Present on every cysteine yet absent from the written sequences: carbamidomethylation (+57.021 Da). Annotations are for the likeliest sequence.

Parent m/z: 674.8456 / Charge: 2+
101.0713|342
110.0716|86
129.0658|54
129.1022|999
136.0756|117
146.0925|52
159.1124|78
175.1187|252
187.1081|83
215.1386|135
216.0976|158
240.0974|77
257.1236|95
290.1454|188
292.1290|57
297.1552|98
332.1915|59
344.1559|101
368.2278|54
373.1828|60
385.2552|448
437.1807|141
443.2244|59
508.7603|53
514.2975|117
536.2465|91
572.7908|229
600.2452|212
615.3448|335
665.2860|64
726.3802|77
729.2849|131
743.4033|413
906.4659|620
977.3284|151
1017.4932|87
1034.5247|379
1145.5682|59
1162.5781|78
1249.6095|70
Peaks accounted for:
175.1187  y1
385.2552  y3
514.2975  y4
615.3448  y5
743.4033  y6
906.4659  y7
1034.5247  y8
1162.5781  y9
1249.6095  y10
187.1081  b2
443.2244  b4
368.2278  y3-NH3
726.3802  y6-NH3
1017.4932  y8-NH3
508.7603  y8-H2O++
572.7908  y9-H2O++
297.1552  b3-H2O
159.1124  a2
216.0976  SQ internal
257.1236  QQ internal
292.1290  QY internal
344.1559  SQQ internal
101.0713  Q immonium
136.0756  Y immonium
Best candidate: VSQQYQTEPLR
Match confidence: almost certain
Other possibilities: nothing close
Modified residues: none
Monoisotopic mass: 1347.6783 Da
Error: -1.2 ppm
Explained intensity: 63%
Precursor neutral mass: 1347.677 Da
Residues whose order the peaks leave open: P9-L10

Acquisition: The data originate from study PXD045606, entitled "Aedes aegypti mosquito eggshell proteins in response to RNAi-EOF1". Sample organism: Aedes aegypti aegypti. Cleavage enzyme: trypsin. Which instrument? Q Exactive Plus.